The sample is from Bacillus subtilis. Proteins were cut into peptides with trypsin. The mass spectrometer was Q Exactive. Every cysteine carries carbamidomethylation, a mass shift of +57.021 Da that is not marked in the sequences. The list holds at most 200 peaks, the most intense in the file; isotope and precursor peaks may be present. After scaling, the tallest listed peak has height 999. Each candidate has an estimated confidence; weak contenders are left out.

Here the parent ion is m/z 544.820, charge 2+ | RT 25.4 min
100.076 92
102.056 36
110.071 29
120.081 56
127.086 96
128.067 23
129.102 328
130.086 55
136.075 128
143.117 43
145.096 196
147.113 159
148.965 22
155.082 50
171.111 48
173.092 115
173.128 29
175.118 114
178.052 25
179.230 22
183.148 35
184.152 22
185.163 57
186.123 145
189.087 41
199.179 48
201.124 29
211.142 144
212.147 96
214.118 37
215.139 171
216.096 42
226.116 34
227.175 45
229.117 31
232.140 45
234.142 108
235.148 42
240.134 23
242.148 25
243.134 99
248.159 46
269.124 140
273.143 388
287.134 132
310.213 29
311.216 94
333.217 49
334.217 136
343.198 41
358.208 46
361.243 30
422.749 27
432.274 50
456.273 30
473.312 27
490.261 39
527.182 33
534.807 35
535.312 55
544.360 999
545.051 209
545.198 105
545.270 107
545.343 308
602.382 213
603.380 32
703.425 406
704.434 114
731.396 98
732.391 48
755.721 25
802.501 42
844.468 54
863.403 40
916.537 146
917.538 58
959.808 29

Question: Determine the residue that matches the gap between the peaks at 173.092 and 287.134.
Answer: The residue mass of asparagine (N) is 114.043, which matches the gap of 114.042.

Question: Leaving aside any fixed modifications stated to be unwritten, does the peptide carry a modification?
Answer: None to report.

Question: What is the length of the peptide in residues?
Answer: Length: 11 residues.

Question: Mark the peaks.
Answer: 129.102 y1-18; 130.086 y1-17; 145.096 a2; 147.113 y1; 155.082 b2-18; 173.092 b2; 242.148 int(GIA); 248.159 y2; 269.124 b3-18; 287.134 b3; 343.198 int(TGIA); 361.243 y3; 432.274 y4; 602.382 y6; 703.425 y7; 704.434 y7 13C; 802.501 y8; 916.537 y9; 917.538 y9 13C

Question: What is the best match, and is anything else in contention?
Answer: ATNVTGIALTK
Assignment confidence: 99%

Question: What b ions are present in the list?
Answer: b2 and b3.

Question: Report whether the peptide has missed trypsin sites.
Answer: None were missed.

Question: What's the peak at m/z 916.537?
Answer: m/z 916.537, ion y9, the last 9 residues (NVTGIALTK), charge 1+.

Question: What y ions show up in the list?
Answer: y1, y2, y3, y4, y6, y7, y8 and y9.